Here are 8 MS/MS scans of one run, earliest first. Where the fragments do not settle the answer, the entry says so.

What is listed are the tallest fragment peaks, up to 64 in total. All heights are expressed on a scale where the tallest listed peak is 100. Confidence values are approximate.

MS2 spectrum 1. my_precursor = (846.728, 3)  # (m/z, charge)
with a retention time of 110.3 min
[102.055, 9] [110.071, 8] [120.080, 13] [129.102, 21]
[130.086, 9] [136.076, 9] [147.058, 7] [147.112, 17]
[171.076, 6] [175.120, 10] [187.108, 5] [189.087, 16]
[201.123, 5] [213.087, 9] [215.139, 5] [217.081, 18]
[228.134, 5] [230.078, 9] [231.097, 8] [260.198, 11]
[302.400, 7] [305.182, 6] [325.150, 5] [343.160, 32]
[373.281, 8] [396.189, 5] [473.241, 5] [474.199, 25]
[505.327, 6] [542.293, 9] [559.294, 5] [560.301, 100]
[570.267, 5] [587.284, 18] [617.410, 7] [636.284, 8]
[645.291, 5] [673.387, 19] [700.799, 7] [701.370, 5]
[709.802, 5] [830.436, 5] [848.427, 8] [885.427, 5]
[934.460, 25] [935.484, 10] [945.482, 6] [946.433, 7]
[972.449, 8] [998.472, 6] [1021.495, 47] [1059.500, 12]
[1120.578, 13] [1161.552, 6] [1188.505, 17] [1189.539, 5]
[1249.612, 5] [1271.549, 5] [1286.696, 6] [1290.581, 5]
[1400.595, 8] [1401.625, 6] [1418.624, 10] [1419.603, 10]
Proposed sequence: SESTFEHQLETEVSSC(pam)LPGTSAK (75%)
Identified fragments: 102.055 (immonium E) | 110.071 (immonium H) | 120.080 (immonium F) | 129.102 (y1-H2O) | 130.086 (y1-NH3) | 147.112 (y1) | 187.108 (VS internal) | 189.087 (a2) | 201.123 (y2-NH3) | 213.087 (ET-H2O internal) | 217.081 (b2) | 231.097 (ET internal) | 305.182 (y3) | 343.160 (PGTS internal) | 542.293 (y6-H2O) | 560.301 (y6) | 636.284 (b11-H2O^2) | 645.291 (b11^2) | 673.387 (y7) | 700.799 (b12-H2O^2) | 709.802 (b12^2) | 934.460 (y9) | 1021.495 (y10) | 1059.500 (b9) | 1120.578 (y11) | 1161.552 (y21^2) | 1188.505 (b10) | 1249.612 (y12) | 1271.549 (b11-H2O) | 1400.595 (b12-H2O) | 1418.624 (b12)

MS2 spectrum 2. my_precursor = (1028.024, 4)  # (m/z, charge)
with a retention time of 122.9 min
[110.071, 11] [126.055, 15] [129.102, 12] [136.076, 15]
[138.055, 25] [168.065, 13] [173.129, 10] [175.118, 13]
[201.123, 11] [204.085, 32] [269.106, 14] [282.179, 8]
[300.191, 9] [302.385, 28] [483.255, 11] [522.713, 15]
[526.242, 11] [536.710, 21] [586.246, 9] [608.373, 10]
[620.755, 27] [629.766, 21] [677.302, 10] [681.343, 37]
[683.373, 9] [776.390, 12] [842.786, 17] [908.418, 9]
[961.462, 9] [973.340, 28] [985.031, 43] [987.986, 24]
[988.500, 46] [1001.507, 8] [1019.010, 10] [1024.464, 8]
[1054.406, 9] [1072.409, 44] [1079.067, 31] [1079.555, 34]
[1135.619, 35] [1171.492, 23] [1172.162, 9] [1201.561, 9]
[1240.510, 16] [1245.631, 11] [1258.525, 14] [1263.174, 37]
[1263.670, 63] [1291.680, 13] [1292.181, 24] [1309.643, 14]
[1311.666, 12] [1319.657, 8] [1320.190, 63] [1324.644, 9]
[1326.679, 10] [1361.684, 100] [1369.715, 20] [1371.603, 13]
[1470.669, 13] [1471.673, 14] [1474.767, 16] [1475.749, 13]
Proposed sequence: MHSAVDC(cam)N(deam)GVVSLVGGPSALTSPVGQLLPEGTTTETEIRK (85%)
Calculated monoisotopic mass: 4108.0457 Da
Order taken from the database: S3-V5, D6-G9, P17-L20, T21-S22, P23-L27, P29-K40
Identified fragments: 110.071 (immonium H) | 126.055 (b2-H2O^2) | 129.102 (y1-H2O) | 173.129 (SL-CO internal) | 201.123 (SL internal) | 269.106 (b2) | 282.179 (VSL-H2O internal) | 300.191 (VSL internal) | 526.242 (b5) | 536.710 (b10^2) | 586.246 (b11^2) | 608.373 (PVGQLL internal) | 620.755 (b12-H2O^2) | 629.766 (b12^2) | 677.302 (b13-H2O^2) | 681.343 (y12^2) | 973.340 (b9) | 985.031 (y18^2) | 1054.406 (b10-H2O) | 1072.409 (b10) | 1079.067 (y20^2) | 1079.555 (y20^2+i) | 1171.492 (b11) | 1240.510 (b12-H2O) | 1258.525 (b12) | 1263.174 (y24^2) | 1263.670 (y24^2+i) | 1291.680 (y25^2) | 1292.181 (y25^2+i) | 1309.643 (b27-NH3^2) | 1311.666 (y26-NH3^2) | 1320.190 (y26^2) | 1326.679 (y39^3) | 1361.684 (y12) | 1369.715 (y27^2) | 1371.603 (b13) | 1470.669 (b14) | 1471.673 (b14+i) | 1474.767 (y13) | 1475.749 (y13+i)

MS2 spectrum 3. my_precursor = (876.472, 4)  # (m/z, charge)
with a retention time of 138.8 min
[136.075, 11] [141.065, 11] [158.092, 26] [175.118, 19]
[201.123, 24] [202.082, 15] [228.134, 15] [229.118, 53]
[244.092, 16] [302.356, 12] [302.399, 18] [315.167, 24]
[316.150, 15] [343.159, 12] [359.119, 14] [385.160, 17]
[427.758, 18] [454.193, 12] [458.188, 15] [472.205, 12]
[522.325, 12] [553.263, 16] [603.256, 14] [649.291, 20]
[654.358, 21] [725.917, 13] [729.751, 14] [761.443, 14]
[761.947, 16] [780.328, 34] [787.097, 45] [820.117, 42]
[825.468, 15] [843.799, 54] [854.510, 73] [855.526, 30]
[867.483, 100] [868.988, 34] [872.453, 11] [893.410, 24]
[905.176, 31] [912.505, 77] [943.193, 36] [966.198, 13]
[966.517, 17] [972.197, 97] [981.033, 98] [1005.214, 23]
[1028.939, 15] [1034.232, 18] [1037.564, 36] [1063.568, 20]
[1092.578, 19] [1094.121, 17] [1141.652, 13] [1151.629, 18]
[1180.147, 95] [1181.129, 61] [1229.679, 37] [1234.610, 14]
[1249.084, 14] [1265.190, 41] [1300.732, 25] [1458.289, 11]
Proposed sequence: LN(deam)SSSVSNLAAVGDLLHSSQASLTAALGLRPAPAGR (30%); or LNSSSVSN(deam)LAAVGDLLHSSQASLTAALGLRPAPAGR (10%)
Identified fragments for the first candidate: 158.092 (y1-NH3) | 175.118 (y1) | 201.123 (a2) | 202.082 (SN internal) | 228.134 (NL internal) | 229.118 (b2) | 315.167 (SNL internal) | 316.150 (b3) | 343.159 (AVGD internal) | 472.205 (b5-H2O) | 654.358 (y20^3) | 725.917 (y15^2) | 729.751 (y22^3) | 761.443 (y16^2) | 761.947 (y16^2+i) | 787.097 (y24^3) | 820.117 (y25^3) | 825.468 (y17^2) | 843.799 (y26^3) | 867.483 (y27^3) | 868.988 (y18^2) | 905.176 (y28^3) | 912.505 (y19^2) | 943.193 (y29^3) | 972.197 (y30^3) | 981.033 (y20^2) | 1005.214 (y31^3) | 1034.232 (y32^3) | 1037.564 (y21^2) | 1094.121 (y22^2) | 1151.629 (y23^2) | 1180.147 (y24^2) | 1229.679 (y25^2) | 1265.190 (y26^2) | 1300.732 (y27^2)

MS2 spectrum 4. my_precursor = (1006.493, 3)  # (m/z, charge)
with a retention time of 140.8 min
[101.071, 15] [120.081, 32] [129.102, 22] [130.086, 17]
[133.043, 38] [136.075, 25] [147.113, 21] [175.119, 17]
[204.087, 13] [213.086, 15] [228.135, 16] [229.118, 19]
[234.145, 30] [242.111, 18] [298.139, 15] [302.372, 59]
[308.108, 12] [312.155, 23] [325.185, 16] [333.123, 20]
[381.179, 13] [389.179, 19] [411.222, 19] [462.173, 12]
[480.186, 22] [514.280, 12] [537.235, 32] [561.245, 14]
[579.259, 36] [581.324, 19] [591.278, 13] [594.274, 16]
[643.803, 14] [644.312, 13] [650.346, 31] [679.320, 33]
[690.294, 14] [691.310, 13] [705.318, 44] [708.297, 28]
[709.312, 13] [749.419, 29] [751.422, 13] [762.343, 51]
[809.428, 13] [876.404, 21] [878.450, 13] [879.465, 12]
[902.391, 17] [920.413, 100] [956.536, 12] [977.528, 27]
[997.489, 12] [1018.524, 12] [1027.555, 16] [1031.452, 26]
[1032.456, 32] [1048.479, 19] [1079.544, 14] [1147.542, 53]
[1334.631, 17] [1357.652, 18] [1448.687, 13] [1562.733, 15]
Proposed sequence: TAC(cam)FVEPAPDVVAVLDSVVQGTGPAC(pam)ESK (70%)
Identified fragments: 101.071 (immonium Q) | 120.081 (immonium F) | 129.102 (y1-H2O) | 130.086 (y1-NH3) | 133.043 (immonium C(cam)) | 147.113 (y1) | 213.086 (PD internal) | 228.135 (VQ internal) | 229.118 (VE internal) | 234.145 (y2) | 298.139 (EPA internal) | 308.108 (C(cam)F internal) | 312.155 (PDV internal) | 333.123 (b3) | 381.179 (PAPD internal) | 411.222 (PDVV internal) | 462.173 (b4-H2O) | 480.186 (b4) | 537.235 (y4) | 561.245 (b5-H2O) | 579.259 (b5) | 581.324 (PDVVAV internal) | 690.294 (b6-H2O) | 705.318 (y6) | 708.297 (b6) | 709.312 (b6+i) | 762.343 (y7) | 876.404 (b8) | 902.391 (y9-H2O) | 920.413 (y9) | 1031.452 (y10-NH3) | 1032.456 (y10-NH3+i) | 1048.479 (y10) | 1147.542 (y11) | 1357.652 (b13) | 1448.687 (y14)

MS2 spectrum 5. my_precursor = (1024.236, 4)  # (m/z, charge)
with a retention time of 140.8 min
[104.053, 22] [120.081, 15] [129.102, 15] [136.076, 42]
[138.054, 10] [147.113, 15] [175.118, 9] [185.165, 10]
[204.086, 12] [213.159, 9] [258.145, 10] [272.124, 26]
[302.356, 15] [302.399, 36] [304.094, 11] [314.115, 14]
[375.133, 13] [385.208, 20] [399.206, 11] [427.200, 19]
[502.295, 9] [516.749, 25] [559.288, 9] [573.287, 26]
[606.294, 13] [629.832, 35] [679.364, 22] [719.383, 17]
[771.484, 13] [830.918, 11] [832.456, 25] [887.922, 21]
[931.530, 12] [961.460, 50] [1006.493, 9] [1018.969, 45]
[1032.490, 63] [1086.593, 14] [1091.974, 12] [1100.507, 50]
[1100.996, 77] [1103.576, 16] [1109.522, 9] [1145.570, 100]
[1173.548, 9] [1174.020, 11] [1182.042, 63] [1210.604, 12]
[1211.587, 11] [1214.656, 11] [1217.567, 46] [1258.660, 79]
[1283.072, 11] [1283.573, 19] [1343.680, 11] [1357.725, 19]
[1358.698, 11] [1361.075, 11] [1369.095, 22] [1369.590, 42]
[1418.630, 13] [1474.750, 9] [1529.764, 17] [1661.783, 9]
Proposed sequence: C(pyrocam)GLLPVSHNALLVGDMAYYDFNGEMEQEADRINLQK (70%)
Identified fragments: 104.053 (immonium M) | 120.081 (immonium F) | 129.102 (y1-H2O) | 136.076 (immonium Y) | 147.113 (y1) | 185.165 (LV-CO internal) | 213.159 (LV internal) | 258.145 (y2-NH3) | 272.124 (VGD internal) | 304.094 (GDM internal) | 314.115 (b3) | 375.133 (GDMA internal) | 385.208 (LVGD internal) | 399.206 (a4) | 427.200 (b4) | 502.295 (y4) | 516.749 (b10^2) | 573.287 (b11^2) | 606.294 (PVSHNA internal) | 629.832 (b12^2) | 679.364 (b13^2) | 771.484 (y6) | 830.918 (b16^2) | 887.922 (y15^2) | 961.460 (b9) | 1018.969 (y17^2) | 1032.490 (b10) | 1086.593 (y9) | 1091.974 (y18-NH3^2) | 1100.507 (y18^2) | 1100.996 (y18^2+i) | 1145.570 (b11) | 1182.042 (y19^2) | 1214.656 (y10) | 1217.567 (b22^2) | 1258.660 (b12) | 1283.072 (y21^2) | 1283.573 (y21^2+i) | 1343.680 (y11) | 1357.725 (b13) | 1369.095 (y23^2) | 1369.590 (y23^2+i) | 1418.630 (y24^2) | 1474.750 (y12) | 1529.764 (b15)

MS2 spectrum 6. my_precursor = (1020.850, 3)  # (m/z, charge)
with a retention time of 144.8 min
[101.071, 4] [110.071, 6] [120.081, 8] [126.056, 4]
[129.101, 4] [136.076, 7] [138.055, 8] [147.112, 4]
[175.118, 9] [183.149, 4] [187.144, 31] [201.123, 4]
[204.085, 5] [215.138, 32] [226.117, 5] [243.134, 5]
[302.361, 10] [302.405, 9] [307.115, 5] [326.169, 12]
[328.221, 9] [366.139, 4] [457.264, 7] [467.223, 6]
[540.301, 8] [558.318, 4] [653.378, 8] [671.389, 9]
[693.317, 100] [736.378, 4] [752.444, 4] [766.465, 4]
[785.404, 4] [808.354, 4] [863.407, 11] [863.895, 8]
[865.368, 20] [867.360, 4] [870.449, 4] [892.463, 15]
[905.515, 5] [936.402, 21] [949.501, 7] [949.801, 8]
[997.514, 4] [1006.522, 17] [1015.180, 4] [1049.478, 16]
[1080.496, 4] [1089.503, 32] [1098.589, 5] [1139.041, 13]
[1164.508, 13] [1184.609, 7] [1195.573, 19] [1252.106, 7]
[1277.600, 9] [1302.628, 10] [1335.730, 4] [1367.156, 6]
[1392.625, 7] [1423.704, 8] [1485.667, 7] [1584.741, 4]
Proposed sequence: TLLETLLVHSLDTPLDIDIAGDPEYER with a sodium ion in place of a proton (+21.982 Da); the site is not settled (90%)
Identified fragments: 110.071 (immonium H) | 136.076 (immonium Y) | 175.118 (y1) | 187.144 (a2) | 201.123 (SL internal) | 215.138 (b2) | 243.134 (LE internal) | 328.221 (b3) | 457.264 (b4) | 467.223 (y3) | 540.301 (b5-H2O) | 558.318 (b5) | 653.378 (b6-H2O) | 671.389 (b6) | 693.317 (y5) | 766.465 (b7-H2O) | 808.354 (y6) | 863.407 (y15^2) | 863.895 (y15^2+i) | 865.368 (y7) | 892.463 (b16^2) | 936.402 (y8) | 997.514 (b18-H2O^2) | 1006.522 (b18^2) | 1015.180 (parent-NH3^3) | 1049.478 (y9) | 1080.496 (y19-H2O^2) | 1089.503 (y19^2) | 1098.589 (b20^2) | 1139.041 (y20^2) | 1164.508 (y10) | 1184.609 (b22^2) | 1195.573 (y21^2) | 1252.106 (y22^2) | 1277.600 (y11) | 1302.628 (y23^2) | 1335.730 (b12) | 1367.156 (y24^2) | 1423.704 (y25^2)

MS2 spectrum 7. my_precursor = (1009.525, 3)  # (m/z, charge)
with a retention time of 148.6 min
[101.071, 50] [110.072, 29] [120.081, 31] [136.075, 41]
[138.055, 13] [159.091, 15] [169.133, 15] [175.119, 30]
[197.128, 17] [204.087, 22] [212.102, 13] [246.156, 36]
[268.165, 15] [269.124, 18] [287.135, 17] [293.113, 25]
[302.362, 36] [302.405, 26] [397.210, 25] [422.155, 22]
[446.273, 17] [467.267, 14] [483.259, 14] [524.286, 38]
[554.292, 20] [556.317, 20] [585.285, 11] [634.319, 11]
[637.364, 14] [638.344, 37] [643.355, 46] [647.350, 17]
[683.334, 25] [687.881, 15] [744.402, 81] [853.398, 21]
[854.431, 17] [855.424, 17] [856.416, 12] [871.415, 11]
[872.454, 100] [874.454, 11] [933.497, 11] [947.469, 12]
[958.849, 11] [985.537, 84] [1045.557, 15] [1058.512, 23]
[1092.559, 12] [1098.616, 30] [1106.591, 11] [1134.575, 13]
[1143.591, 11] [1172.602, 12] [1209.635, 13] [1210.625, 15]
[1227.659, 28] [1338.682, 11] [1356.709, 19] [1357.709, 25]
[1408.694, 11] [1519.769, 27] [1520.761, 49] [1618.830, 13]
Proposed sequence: unassigned

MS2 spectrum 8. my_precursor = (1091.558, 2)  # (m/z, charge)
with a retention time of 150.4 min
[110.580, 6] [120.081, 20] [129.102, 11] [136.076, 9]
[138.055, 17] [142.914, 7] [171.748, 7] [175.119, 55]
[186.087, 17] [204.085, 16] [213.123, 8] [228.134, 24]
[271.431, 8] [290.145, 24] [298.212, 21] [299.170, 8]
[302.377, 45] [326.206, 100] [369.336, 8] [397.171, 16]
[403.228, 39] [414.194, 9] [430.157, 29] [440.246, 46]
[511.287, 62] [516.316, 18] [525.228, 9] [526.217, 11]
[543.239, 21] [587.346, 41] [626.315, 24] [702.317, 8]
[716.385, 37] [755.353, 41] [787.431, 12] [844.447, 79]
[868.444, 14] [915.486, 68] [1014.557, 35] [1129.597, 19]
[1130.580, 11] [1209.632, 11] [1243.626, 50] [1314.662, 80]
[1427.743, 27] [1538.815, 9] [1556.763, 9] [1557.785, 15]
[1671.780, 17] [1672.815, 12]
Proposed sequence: (fo)-ALINADELANDVAGAEALLDR (90%)
Calculated monoisotopic mass: 2181.0913 Da
Order taken from the database: A1-L2
Identified fragments: 175.119 (y1) | 186.087 (NA internal) | 213.123 (b2) | 228.134 (IN internal) | 290.145 (y2) | 298.212 (a3) | 299.170 (INA internal) | 326.206 (b3) | 403.228 (y3) | 414.194 (INAD internal) | 430.157 (NADE internal) | 440.246 (b4) | 511.287 (b5) | 516.316 (y4) | 587.346 (y5) | 626.315 (b6) | 716.385 (y6) | 755.353 (b7) | 787.431 (y7) | 844.447 (y8) | 868.444 (b8) | 915.486 (y9) | 1014.557 (y10) | 1129.597 (y11) | 1243.626 (y12) | 1314.662 (y13) | 1427.743 (y14) | 1556.763 (y15) | 1557.785 (y15+i)

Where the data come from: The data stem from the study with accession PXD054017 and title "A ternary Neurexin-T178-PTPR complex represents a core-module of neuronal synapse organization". Species listed for the study: Mus musculus and Rattus norvegicus. Conditions of this sample: material: brain membrane fraction; treatment: none (input membranes); method: Q Exactive HF-X, HCD top25. Proteolysis was carried out with trypsin. Fragmentation | HCD.